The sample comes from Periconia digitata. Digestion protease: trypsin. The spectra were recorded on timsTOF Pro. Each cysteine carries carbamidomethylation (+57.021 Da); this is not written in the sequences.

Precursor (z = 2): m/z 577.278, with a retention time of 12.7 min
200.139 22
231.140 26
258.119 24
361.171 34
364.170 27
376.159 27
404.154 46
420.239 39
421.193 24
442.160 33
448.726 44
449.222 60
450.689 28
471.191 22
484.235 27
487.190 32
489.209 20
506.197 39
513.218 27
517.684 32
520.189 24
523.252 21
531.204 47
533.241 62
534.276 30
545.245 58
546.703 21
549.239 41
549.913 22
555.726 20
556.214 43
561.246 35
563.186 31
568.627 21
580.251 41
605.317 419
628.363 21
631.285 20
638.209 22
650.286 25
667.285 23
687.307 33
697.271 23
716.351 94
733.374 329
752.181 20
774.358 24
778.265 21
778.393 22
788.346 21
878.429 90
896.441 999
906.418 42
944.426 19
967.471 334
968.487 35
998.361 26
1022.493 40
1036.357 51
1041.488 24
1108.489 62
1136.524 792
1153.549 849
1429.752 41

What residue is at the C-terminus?
K, lysine.

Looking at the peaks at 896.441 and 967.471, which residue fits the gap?
The spacing of 71.030 matches alanine (A), whose residue mass is 71.037.

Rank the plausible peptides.
1. WAYQANTTAK 99%

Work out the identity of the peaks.
896.441 y8, 1153.549 precursor, 605.317 y6, 967.471 y9, 733.374 y7, 716.351 y7-NH3, 878.429 y8-H2O, 448.726 y8 2+, 549.239 b4, 420.239 y4, 534.276 y5, 484.235 y9 2+, 258.119 b2

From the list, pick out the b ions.
b2 and b4.